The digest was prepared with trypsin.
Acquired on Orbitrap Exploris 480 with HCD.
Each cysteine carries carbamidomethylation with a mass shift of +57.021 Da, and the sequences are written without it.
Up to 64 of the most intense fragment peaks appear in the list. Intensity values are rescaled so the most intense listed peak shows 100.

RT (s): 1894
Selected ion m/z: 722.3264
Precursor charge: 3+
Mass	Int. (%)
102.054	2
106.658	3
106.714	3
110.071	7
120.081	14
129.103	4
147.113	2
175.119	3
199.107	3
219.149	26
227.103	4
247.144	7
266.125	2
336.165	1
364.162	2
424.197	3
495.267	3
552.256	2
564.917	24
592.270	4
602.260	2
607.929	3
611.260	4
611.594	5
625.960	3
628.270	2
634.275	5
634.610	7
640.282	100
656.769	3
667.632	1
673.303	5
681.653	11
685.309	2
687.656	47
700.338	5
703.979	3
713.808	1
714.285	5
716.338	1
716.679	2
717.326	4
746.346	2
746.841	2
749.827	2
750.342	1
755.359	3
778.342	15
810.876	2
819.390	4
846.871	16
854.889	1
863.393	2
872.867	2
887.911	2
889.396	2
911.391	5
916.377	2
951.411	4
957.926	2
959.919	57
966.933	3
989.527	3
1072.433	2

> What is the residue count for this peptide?
It contains 17 residues.

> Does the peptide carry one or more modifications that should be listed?
No, there is none to report.

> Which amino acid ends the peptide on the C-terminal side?
R (arginine).

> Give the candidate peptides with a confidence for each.
1. FVPEHGEQQHEEEERER (prob. 99%)

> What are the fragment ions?
102.054 = imm E, 110.071 = imm H, 120.081 = imm F, 175.119 = y1, 219.149 = a2, 247.144 = b2, 364.162 = int PEH, 424.197 = y6^2, 607.929 = y14^3, 640.282 = y15^3, 673.303 = y16^3, 685.309 = y10^2, 700.338 = y5-H2O, 749.827 = y11^2, 778.342 = y12^2, 846.871 = y13^2, 911.391 = y14^2, 951.411 = y15-NH3^2, 959.919 = y15^2